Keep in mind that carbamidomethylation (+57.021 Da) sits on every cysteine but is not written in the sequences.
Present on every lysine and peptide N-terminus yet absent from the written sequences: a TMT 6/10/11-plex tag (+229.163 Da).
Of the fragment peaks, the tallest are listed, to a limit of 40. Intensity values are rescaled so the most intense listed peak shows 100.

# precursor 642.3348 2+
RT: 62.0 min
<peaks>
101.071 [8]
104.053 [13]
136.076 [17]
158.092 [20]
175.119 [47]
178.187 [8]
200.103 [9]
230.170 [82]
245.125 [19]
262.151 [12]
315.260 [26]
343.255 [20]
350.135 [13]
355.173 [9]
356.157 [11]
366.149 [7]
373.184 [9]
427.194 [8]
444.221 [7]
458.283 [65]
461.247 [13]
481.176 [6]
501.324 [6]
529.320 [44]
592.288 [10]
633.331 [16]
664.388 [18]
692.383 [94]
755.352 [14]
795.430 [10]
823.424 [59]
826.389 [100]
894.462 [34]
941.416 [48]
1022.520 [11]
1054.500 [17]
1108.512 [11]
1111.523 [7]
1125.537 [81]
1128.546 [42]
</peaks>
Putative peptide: IDAYMAQSR (very strong)
Formula: C52[13C]4H91N14[15N]O17S
Monoisotopic mass: 1282.6543 Da
Precursor error: +0.6 ppm
Share of listed intensity explained: 81%
Bonds covered: 8 of 8
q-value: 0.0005
Protein's organism: Homo sapiens
Peak identities: 101.071 Q immonium, 104.053 M immonium, 136.076 Y immonium, 158.092 y1-NH3, 175.119 y1, 200.103 int(AQ), 230.170 tag ion, 245.125 y2-NH3, 262.151 y2, 315.260 a1, 343.255 b1, 350.135 int(DAY), 366.149 int(AYM), 373.184 y3-NH3, 444.221 y4-NH3, 458.283 b2, 461.247 y4, 481.176 int(DAYM), 501.324 a3, 529.320 b3, 592.288 y5, 633.331 parent-H2O 2+, 664.388 a4, 692.383 b4, 755.352 y6, 795.430 a5, 823.424 b5, 826.389 y7, 894.462 b6, 941.416 y8, 1022.520 b7

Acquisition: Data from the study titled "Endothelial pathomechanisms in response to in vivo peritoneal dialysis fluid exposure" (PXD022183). Material from Homo sapiens was analysed. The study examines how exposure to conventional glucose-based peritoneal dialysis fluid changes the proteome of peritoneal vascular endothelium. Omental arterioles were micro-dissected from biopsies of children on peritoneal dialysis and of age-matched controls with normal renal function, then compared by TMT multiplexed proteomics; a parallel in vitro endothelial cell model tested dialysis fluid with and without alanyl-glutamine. Digested with trypsin. Fragmentation: HCD; instrument: Q Exactive.